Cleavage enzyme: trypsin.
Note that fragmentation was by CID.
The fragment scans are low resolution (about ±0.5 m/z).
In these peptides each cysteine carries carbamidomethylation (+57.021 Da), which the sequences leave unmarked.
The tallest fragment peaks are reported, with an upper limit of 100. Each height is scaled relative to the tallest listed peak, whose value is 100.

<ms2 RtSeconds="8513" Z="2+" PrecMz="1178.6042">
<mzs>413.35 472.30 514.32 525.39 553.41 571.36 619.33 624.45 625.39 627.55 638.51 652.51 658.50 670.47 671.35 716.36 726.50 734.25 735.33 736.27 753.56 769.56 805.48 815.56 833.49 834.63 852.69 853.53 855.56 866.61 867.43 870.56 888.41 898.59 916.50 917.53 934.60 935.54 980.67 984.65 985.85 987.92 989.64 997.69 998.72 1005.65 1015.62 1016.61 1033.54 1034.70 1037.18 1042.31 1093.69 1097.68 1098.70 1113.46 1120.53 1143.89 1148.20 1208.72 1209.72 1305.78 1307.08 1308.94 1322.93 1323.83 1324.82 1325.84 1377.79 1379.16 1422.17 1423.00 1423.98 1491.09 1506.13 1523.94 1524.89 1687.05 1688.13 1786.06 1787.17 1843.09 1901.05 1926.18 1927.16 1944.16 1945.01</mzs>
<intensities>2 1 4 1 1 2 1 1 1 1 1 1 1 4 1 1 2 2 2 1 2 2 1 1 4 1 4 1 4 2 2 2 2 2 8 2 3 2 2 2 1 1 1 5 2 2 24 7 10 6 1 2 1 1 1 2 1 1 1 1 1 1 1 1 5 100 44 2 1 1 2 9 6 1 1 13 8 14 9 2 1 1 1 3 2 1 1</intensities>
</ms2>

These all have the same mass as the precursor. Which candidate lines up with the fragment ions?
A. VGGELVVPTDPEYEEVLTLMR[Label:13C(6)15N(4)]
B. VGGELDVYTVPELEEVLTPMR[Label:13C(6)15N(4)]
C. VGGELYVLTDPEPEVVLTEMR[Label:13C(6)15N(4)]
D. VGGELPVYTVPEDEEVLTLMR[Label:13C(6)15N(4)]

Selected: B, VGGELDVYTVPELEEVLTPMR[Label:13C(6)15N(4)].

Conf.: confident
Peak assignments:
ion	m/z
y4	514.32
y7 +EVL	855.56
y8 +E	984.65
y11 +PEL	1323.83
y12 +V	1423.00
y13 +T	1523.94
y14 +Y	1687.05
y15 +V	1786.06
b7	670.47
b8 +Y	833.49
b9 +T	934.60
b10 +V	1033.54
y13-H2O^2+	753.56
b9-H2O	916.50
b10-H2O	1015.62
b18-H2O	1926.18
b7 iso1	671.35
b8 iso1	834.63
b9 iso1	935.54
y8 iso1	985.85
b10 iso1	1034.70
y11 iso1	1324.82
y12 iso1	1423.98
y13 iso1	1524.89
y14 iso1	1688.13
y15 iso1	1787.17
b18-H2O iso1	1927.16